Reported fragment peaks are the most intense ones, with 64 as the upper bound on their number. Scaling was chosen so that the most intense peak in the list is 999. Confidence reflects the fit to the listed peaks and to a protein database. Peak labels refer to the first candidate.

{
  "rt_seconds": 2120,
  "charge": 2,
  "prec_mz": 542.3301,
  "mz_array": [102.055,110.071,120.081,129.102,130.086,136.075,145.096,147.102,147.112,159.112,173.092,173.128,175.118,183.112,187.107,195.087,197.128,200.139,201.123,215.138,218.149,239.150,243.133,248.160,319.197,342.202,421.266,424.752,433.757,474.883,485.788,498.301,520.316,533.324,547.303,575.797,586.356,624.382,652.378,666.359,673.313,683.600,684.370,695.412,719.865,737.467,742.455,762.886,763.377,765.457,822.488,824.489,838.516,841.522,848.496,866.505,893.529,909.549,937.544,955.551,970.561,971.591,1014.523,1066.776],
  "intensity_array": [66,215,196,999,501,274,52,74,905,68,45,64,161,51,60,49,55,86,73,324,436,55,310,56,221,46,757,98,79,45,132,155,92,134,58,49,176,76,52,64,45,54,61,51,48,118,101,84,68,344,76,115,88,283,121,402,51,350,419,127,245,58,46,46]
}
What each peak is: y1-H2O at 129.102, y1 at 147.112, y8^2+ at 421.266, y1-NH3 at 130.086, y2 at 218.149, b9 at 937.544, b8 at 866.505, a9 at 909.549, b7 at 765.457, a2 at 215.138, b2 at 243.133, y8 at 841.522, y9 at 970.561, y3 at 319.197, y6 at 586.356, b4 at 498.301, precursor-H2O^2+ at 533.324, y9^2+ at 485.788, b8-H2O at 848.496, a7 at 737.467, y8-NH3 at 824.489, y7 at 742.455, b8-H2O^2+ at 424.752, a8 at 838.516, y2-H2O at 200.139, b8^2+ at 433.757, a6 at 624.382, y2-NH3 at 201.123, E immonium at 102.055, int(TA-CO) at 145.096, b6 at 652.378, b3 at 342.202, int(TA) at 173.092
Sequence: IEVRPGITAK [high]
Modified residues: none
Monoisotopic mass: 1082.6448 Da
Explained intensity: 77%
Measured neutral mass: 1082.646 Da
Stretches of unproven order: P5-G6

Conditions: The biological source of the sample is Marchantia polymorpha. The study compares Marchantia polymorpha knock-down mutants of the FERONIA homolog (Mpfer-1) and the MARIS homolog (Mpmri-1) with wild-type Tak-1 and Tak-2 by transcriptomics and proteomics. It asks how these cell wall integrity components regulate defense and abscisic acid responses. Sample details: run type: fraction series; material: thallus with rhizoids; pooled conditions: Tak-1, Tak-2, Mpfer-1, Mpmri-1; extract: strong cation exchange fractionation; fraction: SCX fraction 8. Protein digestion was performed with trypsin. Instrument used: Q Exactive Plus. Fragmentation used: HCD.